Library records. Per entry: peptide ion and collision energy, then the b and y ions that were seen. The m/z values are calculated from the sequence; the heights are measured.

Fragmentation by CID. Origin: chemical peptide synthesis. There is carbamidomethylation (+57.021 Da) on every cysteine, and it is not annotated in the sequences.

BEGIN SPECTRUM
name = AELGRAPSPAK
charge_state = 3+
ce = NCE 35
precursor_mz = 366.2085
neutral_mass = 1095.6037
            Ion m/z  Relative intensity          Annotation
-----------------------------------------------------------
            448.769                 100               y9 2+
            201.087                  16                  b2
            392.227                  13               y8 2+
            513.291                   6              y10 2+
            440.238                   3               b9 2+
            314.171                   2                  b3
            348.195                   2               b7 2+
            299.669                   2               b6 2+
            499.287                   1                  y5
            315.203                   1                  y3
            250.147                   1               y5 2+
            475.756                   1              b10 2+
            285.666                   1               y6 2+
            147.113                   1                  y1
            402.235                   1                  y4
            598.331                   1                  b6
            264.150                   1               b5 2+
            527.294                   1                  b5
            158.105                   1               y3 2+
            570.325                   1                  y6
            371.193                   1                  b4
            218.150                   1                  y2
            783.447                   1                  y8
            782.416                   1                  b8
            695.383                   1                  b7
            109.579                   1               y2 2+
            879.468                   1                  b9
END SPECTRUM

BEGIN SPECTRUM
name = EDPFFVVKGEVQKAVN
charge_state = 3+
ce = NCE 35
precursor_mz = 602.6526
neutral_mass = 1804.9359
            Ion m/z  Relative intensity          Annotation
-----------------------------------------------------------
            536.311                 100              y10 2+
            781.440                  55              y14 2+
            585.846                  34              y11 2+
            659.380                  27              y12 2+
            486.777                  26               y9 2+
            559.320                  21                  y5
            574.785                  15              b10 2+
            732.914                   9              y13 2+
            962.498                   8                  b8
            489.198                   8                  b4
            838.954                   8              y15 2+
            837.448                   7              b15 2+
            658.388                   6                  y6
            431.261                   5                  y4
            245.077                   4                  b2
            481.753                   4               b8 2+
            329.698                   4               y6 2+
            787.431                   4                  y7
            787.914                   4              b14 2+
            636.266                   3                  b5
            510.263                   3               b9 2+
            688.348                   3              b12 2+
            834.403                   3                  b7
            844.452                   3                  y8
            752.396                   3              b13 2+
            735.335                   2                  b6
            624.319                   2              b11 2+
            422.730                   2               y8 2+
            342.130                   2                  b3
            280.164                   1               y5 2+
            232.129                   1                  y2
            394.219                   1               y7 2+
           1071.616                   1                 y10
            303.166                   1                  y3
            972.547                   1                  y9
           1247.631                   1                 b11
           1148.562                   1                 b10
            216.134                   1               y4 2+
END SPECTRUM

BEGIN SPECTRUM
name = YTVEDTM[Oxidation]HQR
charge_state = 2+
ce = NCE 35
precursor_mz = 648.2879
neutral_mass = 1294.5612
            Ion m/z  Relative intensity          Annotation
-----------------------------------------------------------
            516.232                 100               y8 2+
            803.346                  56                  y6
            932.389                  47                  y7
            688.320                  45                  y5
            566.756                  41               y9 2+
            440.236                  29                  y3
           1031.458                  25                  y8
            303.178                  23                  y2
            466.698                  18               y7 2+
            608.256                  18                  b5
            993.398                  16                  b8
            587.272                  15                  y4
            265.118                  14                  b2
            493.229                  11                  b4
           1121.457                   9                  b9
            344.663                   9               y5 2+
            402.177                   5               y6 2+
            856.339                   2                  b7
           1132.505                   2                  y9
            709.304                   2                  b6
            364.187                   1                  b3
            497.203                   1               b8 2+
END SPECTRUM

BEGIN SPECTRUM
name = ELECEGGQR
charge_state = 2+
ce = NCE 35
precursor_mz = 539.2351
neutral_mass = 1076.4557
            Ion m/z  Relative intensity          Annotation
-----------------------------------------------------------
            417.220                 100                  y4
            353.650                  50               y6 2+
            706.294                  47                  y6
            418.172                  46               y7 2+
            546.263                  42                  y5
            835.336                  29                  y7
            360.199                  24                  y3
            948.420                  11                  y8
            175.119                  11                  y1
            661.250                   9                  b5
            303.178                   9                  y2
            903.351                   7                  b8
            372.177                   6                  b3
            243.134                   5                  b2
            474.714                   5               y8 2+
            718.271                   5                  b6
            532.207                   4                  b4
            775.293                   2                  b7
END SPECTRUM

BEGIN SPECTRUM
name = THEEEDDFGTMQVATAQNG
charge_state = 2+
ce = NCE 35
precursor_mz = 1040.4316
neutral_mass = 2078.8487
            Ion m/z  Relative intensity          Annotation
-----------------------------------------------------------
           1519.601                 100                 b13
           1002.916                  94              b18 2+
           1003.364                  94                  b8
           1590.638                  59                 b14
           1292.474                  44                 b11
           1420.532                  42                 b12
            788.390                  40                  y8
            945.894                  34              b17 2+
           1762.722                  34                 b16
            856.296                  25                  b7
            561.263                  24                  y6
           1691.685                  22                 b15
           1161.433                  22                 b10
            919.430                  20                  y9
            741.269                  18                  b6
           1077.499                  17                 y11
           1224.568                  16                 y12
            490.226                  16                  y5
            660.331                  16                  y7
           1060.385                  13                  b9
            881.865                  13              b16 2+
            581.220                  12              b10 2+
            846.346                  10              b15 2+
            389.178                   9                  y4
            626.242                   9                  b5
           1339.595                   7                 y13
           1020.478                   6                 y10
           1454.622                   5                 y14
            318.141                   4                  y3
            760.304                   4              b13 2+
           1890.781                   2                 b17
           1712.707                   2                 y16
            497.199                   2                  b4
            368.156                   2                  b3
            530.696                   2               b9 2+
           1583.664                   1                 y15
            646.740                   1              b11 2+
           1841.749                   1                 y17
END SPECTRUM

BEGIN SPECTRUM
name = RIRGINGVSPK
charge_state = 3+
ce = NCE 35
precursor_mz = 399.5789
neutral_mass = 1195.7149
            Ion m/z  Relative intensity          Annotation
-----------------------------------------------------------
            477.286                 100               b9 2+
            433.770                  11               b8 2+
            384.235                   8               b7 2+
            244.147                   7               y5 2+
            244.166                   7                  y2
            525.812                   6              b10 2+
            331.198                   2                  y3
            487.287                   2                  y5
            147.113                   2                  y1
            355.725                   1               b6 2+
            464.272                   1               y9 2+
            520.814                   1              y10 2+
            213.650                   1               b3 2+
            426.294                   1                  b3
            601.330                   1                  y6
            357.711                   1               y7 2+
            242.161                   1               b4 2+
            483.315                   1                  b4
            270.192                   1                  b2
            430.266                   1                  y4
            301.169                   1               y6 2+
            771.436                   1                  y8
            596.399                   1                  b5
            866.532                   1                  b8
            298.703                   1               b5 2+
            714.414                   1                  y7
            710.442                   1                  b6
            767.464                   1                  b7
            927.537                   1                  y9
            166.102                   1               y3 2+
END SPECTRUM

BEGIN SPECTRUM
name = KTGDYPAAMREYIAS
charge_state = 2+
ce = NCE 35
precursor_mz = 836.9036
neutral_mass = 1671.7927
            Ion m/z  Relative intensity          Annotation
-----------------------------------------------------------
           1108.546                 100                 y10
           1271.609                  70                 y11
            748.864                  63              b13 2+
            784.382                  46              b14 2+
            402.198                  23                  b4
           1544.705                  17                 y14
            692.322                  16              b12 2+
            565.262                  16                  b5
           1443.657                  16                 y13
            940.456                  11                  y8
            869.419                  11                  y7
            738.378                   9                  y6
           1011.493                   8                  y9
            804.389                   6                  b8
            733.352                   5                  b7
           1091.530                   4                 b10
            935.429                   4                  b9
            610.790                   4              b11 2+
           1220.573                   3                 b11
           1386.636                   3                 y12
            636.308                   3              y11 2+
            772.856                   3              y14 2+
           1383.636                   2                 b12
            662.314                   1                  b6
           1496.720                   1                 b13
            287.171                   1                  b3
            722.332                   1              y13 2+
            453.234                   1                  y4
            546.269                   1              b10 2+
            554.776                   1              y10 2+
            290.171                   1                  y3
            367.179                   1               b7 2+
            582.277                   1                  y5
            468.218                   1               b9 2+
            435.213                   1               y7 2+
            506.250                   1               y9 2+
           1567.757                   1                 b14
END SPECTRUM

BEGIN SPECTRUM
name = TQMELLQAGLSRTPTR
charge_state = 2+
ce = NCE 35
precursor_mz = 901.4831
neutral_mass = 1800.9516
            Ion m/z  Relative intensity          Annotation
-----------------------------------------------------------
            656.888                 100              y12 2+
           1328.699                  33                 b12
            474.267                  24                  y4
           1429.747                  22                 b13
           1627.847                  21                 b15
            373.219                  18                  y3
            786.930                  16              y14 2+
            850.959                  14              y15 2+
            721.410                  13              y13 2+
            958.543                  12                  y9
            603.281                  12                  b5
            716.365                  11                  b6
           1086.601                  11                 y10
            887.506                  11                  y8
            844.423                  10                  b7
            490.197                   9                  b4
            717.400                   9                  y6
            915.460                   6                  b8
            361.154                   6                  b3
            600.346                   6              y11 2+
            814.427                   6              b15 2+
           1199.686                   6                 y11
           1085.566                   6                 b10
            715.377                   5              b13 2+
            830.484                   5                  y7
            972.482                   5                  b9
           1312.770                   5                 y12
            543.804                   4              y10 2+
            479.775                   4               y9 2+
            630.368                   4                  y5
           1172.598                   4                 b11
           1572.853                   2                 y14
           1526.800                   2                 b14
            276.167                   1                  y2
            444.257                   1               y8 2+
END SPECTRUM

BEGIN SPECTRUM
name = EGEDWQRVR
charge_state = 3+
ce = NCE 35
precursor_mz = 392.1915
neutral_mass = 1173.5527
            Ion m/z  Relative intensity          Annotation
-----------------------------------------------------------
            372.717                 100               y5 2+
            279.677                  94               y4 2+
            430.230                  82               y6 2+
            430.288                  82                  y3
            431.141                  42                  b4
            215.648                  27               y3 2+
            274.187                  12                  y2
            494.752                   9               y7 2+
            175.119                   3                  y1
            523.262                   2               y8 2+
            316.114                   1                  b3
            187.071                   1                  b2
            451.194                   1               b7 2+
            744.426                   1                  y5
            558.347                   1                  y4
END SPECTRUM

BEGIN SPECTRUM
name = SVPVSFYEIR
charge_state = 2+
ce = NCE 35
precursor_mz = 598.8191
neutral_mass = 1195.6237
            Ion m/z  Relative intensity          Annotation
-----------------------------------------------------------
            505.769                 100               y8 2+
           1010.531                  11                  y8
            814.409                   4                  y6
            580.309                   2                  y4
            727.377                   1                  y5
            187.108                   1                  b2
            288.203                   1                  y2
            383.229                   1                  b4
            913.478                   1                  y7
            470.261                   1                  b5
            417.246                   1                  y3
            284.160                   1                  b3
            617.329                   1                  b6
            780.393                   1                  b7
            909.435                   1                  b8
           1022.519                   1                  b9
            175.119                   1                  y1
            555.303                   1               y9 2+
            364.192                   1               y5 2+
            457.243                   1               y7 2+
END SPECTRUM

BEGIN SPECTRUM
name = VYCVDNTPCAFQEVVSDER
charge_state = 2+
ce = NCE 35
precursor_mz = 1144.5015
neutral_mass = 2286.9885
            Ion m/z  Relative intensity          Annotation
-----------------------------------------------------------
           1436.647                 100                 y12
            506.221                  23                  y4
            605.289                  20                  y5
           1108.527                  17                  y9
            852.356                  15                  b7
            961.458                  14                  y8
           1537.695                  13                 y13
           1782.783                  12                 b15
            833.400                  11                  y7
           1013.436                  11              y17 2+
           1766.765                  11                 y15
           1179.564                  10                 y10
            704.357                   9                  y6
           1683.714                   8                 b14
           1651.738                   8                 y14
           1109.439                   7                  b9
           1180.476                   6                 b10
            423.170                   5                  b3
           1327.545                   5                 b11
           1339.595                   5                 y11
           1584.646                   4                 b13
           1455.603                   4                 b12
            637.265                   4                  b5
           1094.967                   3              y18 2+
            751.308                   3                  b6
           1865.833                   3                 y16
            590.286                   3              y10 2+
           1869.815                   2                 b16
            949.408                   2                  b8
            933.420                   2              y16 2+
            419.188                   2                  y3
           1984.842                   1                 b17
            718.827                   1              y12 2+
            522.238                   1                  b4
            769.351                   1              y13 2+
            670.301                   1              y11 2+
            826.373                   1              y14 2+
END SPECTRUM

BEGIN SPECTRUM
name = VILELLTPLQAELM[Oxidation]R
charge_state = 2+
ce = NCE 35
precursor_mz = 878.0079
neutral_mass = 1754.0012
            Ion m/z  Relative intensity          Annotation
-----------------------------------------------------------
            973.514                 100                  y8
           1074.561                  80                  y9
            681.455                  25                  b6
           1187.645                  21                 y10
            782.502                  20                  b7
            568.370                  16                  b5
            635.318                   6                  y5
            763.377                   6                  y6
            455.286                   6                  b4
           1300.729                   5                 y11
            564.281                   5                  y4
            771.932                   4              y13 2+
           1191.735                   4                 b11
           1120.698                   3                 b10
           1320.777                   3                 b12
            435.238                   3                  y3
            992.639                   2                  b9
            715.390                   1              y12 2+
           1429.772                   1                 y12
            326.244                   1                  b3
           1580.897                   1                 b14
           1433.861                   1                 b13
            537.784                   1               y9 2+
            322.154                   1                  y2
            650.868                   1              y11 2+
           1542.856                   1                 y13
            487.260                   1               y8 2+
            594.326                   1              y10 2+
            876.461                   1                  y7
            879.555                   1                  b8
END SPECTRUM

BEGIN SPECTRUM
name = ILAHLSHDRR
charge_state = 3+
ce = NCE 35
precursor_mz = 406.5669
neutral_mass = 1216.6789
            Ion m/z  Relative intensity          Annotation
-----------------------------------------------------------
            496.263                 100               y8 2+
            552.805                  31               y9 2+
            331.220                  22                  y2
            522.291                  14               b9 2+
            460.744                  12               y7 2+
            227.175                  10                  b2
            175.119                  10                  y1
            392.215                   9               y6 2+
            386.727                   5               b7 2+
            166.114                   4               y2 2+
            335.673                   3               y5 2+
            444.240                   2               b8 2+
            298.213                   2                  b3
            446.247                   2                  y3
            887.473                   1                  b8
            292.157                   1               y4 2+
            772.446                   1                  b7
            435.271                   1                  b4
            548.355                   1                  b5
            218.139                   1               b4 2+
            635.388                   1                  b6
            783.422                   1                  y6
            670.338                   1                  y5
            583.306                   1                  y4
END SPECTRUM

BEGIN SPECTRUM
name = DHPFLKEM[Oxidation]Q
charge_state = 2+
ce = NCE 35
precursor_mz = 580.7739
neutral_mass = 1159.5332
            Ion m/z  Relative intensity          Annotation
-----------------------------------------------------------
            908.455                 100                  y7
            253.093                  52                  b2
            454.731                  18               y7 2+
            523.260                  15               y8 2+
            811.402                   5                  y6
            664.333                   5                  y5
            551.249                   4                  y4
            610.298                   3                  b5
            423.154                   3                  y3
           1014.471                   2                  b8
            507.739                   2               b8 2+
            497.214                   2                  b4
            350.146                   2                  b3
            738.393                   1                  b6
            294.112                   1                  y2
            867.436                   1                  b7
            406.205                   1               y6 2+
            276.128                   1               y4 2+
            434.222                   1               b7 2+
           1045.514                   1                  y8
            249.111                   1               b4 2+
END SPECTRUM